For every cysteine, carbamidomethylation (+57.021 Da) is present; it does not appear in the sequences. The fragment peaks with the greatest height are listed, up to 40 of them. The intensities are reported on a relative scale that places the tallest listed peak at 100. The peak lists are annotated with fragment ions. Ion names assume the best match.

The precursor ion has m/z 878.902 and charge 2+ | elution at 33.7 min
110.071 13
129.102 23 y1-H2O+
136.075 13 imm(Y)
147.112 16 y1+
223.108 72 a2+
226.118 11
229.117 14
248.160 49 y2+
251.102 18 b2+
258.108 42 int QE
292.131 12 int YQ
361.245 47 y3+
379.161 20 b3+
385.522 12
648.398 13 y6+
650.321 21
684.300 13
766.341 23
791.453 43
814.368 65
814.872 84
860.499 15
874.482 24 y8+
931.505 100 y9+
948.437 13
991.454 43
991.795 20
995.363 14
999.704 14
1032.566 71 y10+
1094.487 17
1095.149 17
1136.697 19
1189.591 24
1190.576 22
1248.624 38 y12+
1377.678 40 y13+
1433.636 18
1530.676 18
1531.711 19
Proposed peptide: SYQESETGPESSIITK selected as M+1 [90%]
Modifications: none | Formula: C74H118N18O31 | Theoretical neutral mass: 1754.8210 Da | Intensity explained: 51% | Protein: P2X purinoceptor 2 (P2RX2, Q9UBL9) | Precursor neutral mass: 1755.789 Da (M+1 peak)

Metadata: This sample is of Homo sapiens origin. The proteins had been digested by trypsin. Peptides were fragmented with HCD.